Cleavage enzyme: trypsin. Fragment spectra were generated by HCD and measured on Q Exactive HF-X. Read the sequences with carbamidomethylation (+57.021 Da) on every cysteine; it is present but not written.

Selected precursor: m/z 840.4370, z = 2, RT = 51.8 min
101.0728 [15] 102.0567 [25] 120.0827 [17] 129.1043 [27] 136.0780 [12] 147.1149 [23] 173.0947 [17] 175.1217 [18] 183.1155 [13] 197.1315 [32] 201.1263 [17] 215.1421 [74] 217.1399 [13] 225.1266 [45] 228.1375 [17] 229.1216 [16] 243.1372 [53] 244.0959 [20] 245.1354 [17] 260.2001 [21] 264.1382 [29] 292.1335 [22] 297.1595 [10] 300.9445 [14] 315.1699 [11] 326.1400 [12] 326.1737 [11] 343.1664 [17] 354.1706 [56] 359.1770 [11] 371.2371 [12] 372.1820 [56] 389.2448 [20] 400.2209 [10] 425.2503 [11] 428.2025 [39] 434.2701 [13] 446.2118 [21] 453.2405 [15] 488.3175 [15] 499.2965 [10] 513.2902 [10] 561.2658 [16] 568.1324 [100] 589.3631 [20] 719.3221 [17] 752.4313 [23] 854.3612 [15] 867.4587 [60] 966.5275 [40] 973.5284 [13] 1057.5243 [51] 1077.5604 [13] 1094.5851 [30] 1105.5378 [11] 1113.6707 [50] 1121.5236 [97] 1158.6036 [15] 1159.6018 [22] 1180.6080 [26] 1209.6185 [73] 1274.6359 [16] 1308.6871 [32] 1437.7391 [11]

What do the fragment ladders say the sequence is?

The neutral mass calculated from the precursor m/z 840.4370 and charge 2+ is 1678.859 Da.

The y series goes from the C-terminus, and its starting value is water plus a proton (19.018):
y1 147.1149: +128.0971 = K
y2 260.2001: +113.0852 = L/I
y3 389.2448: +129.0447 = E
y4 488.3175: +99.0727 = V
y5 589.3631: +101.0456 = T
y6 752.4313: +163.0682 = Y
y7 867.4587: +115.0274 = D
y8 966.5275: +99.0688 = V
y9 1094.5851: +128.0576 = Q
y10 1209.6185: +115.0334 = D
y11 1308.6871: +99.0686 = V
y12 1437.7391: +129.0520 = E
From the final y ion to the whole peptide (MH+): 242.13 = a gap consistent with E + L/I, or K + N

Reading from the N-terminal end, the b series starts at a proton (1.007):
b2 243.1372: +242.1299 = a gap consistent with E + L/I, or K + N
b3 372.1820: +129.0448 = E

That gives {242.1299}EVDQVDYTVELK; these steps do not settle the rest. Read L as L or I.

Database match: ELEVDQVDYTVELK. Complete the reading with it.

242.1299: EL, 242.127 by calculation
Whole peptide: calculated 1678.830 Da, measured 1678.859.

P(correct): 99%
Annotation: 101.0728 [imm Q]; 102.0567 [a1]; 129.1043 [y1-H2O]; 136.0780 [imm Y]; 147.1149 [y1]; 183.1155 [internal TV-H2O]; 201.1263 [internal TV]; 215.1421 [a2]; 225.1266 [b2-H2O]; 228.1375 [internal QV]; 229.1216 [internal EV]; 243.1372 [b2]; 244.0959 [internal DQ]; 260.2001 [y2]; 343.1664 [internal VDQ]; 354.1706 [b3-H2O]; 371.2371 [y3-H2O]; 372.1820 [b3]; 389.2448 [y3]; 453.2405 [b4-H2O]; 488.3175 [y4]; 589.3631 [y5]; 752.4313 [y6]; 867.4587 [y7]; 966.5275 [y8]; 1077.5604 [y9-NH3]; 1094.5851 [y9]; 1209.6185 [y10]; 1308.6871 [y11]; 1437.7391 [y12]